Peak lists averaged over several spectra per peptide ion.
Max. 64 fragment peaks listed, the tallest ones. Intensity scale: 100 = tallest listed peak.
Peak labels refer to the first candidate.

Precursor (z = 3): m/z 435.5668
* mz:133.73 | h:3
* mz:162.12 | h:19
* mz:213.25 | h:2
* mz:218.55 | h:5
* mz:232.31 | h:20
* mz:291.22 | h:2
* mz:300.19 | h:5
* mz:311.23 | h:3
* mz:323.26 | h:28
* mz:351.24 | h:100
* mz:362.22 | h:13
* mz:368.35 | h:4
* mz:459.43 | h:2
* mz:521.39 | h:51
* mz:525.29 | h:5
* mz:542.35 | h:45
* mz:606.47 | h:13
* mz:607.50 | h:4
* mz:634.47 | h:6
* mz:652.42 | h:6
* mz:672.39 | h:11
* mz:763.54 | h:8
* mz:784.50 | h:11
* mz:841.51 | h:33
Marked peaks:
y2 +GR: 232.31
y4 +YF: 542.35
y6 +IE: 784.50
y7 +G: 841.51
b3 +RGH: 351.24
b5 +IG: 521.39
b6 +I: 634.47
b7 +E: 763.54
y3-NH3: 362.22
y4-NH3: 525.29
a3: 323.26
a6: 606.47
Peptide candidates:
  RGHIGIEYFGR [99%]
PTMs: none; Molecular formula: C59H89N19O15; Calculated mass: 1303.6786 Da; Residues the ladder does not order: R1-H3, Y8-F9, G10-R11

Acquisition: Sample organism: Zea mays. Method used for fragmentation: HCD. Expect fragment mass errors of up to 0.5 m/z.